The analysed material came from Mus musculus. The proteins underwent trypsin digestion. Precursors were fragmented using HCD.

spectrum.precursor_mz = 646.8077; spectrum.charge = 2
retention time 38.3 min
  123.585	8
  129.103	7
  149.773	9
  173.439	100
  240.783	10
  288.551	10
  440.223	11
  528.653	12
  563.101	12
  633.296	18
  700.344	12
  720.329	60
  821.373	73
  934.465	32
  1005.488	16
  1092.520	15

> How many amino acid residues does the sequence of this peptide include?
A total of 12 residues.

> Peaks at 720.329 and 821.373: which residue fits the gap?
Gap 101.044: threonine (T), residue mass 101.048.

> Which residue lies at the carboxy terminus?
That is arginine (R).

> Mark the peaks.
* 633.296 = y(5)
* 720.329 = y(6)
* 821.373 = y(7)
* 934.465 = y(8)
* 1005.488 = y(9)
* 1092.520 = y(10)

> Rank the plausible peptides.
1) EASALTSSENQR	99%

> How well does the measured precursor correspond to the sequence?
The calculated m/z is 646.8075, so the error is +0.3 ppm.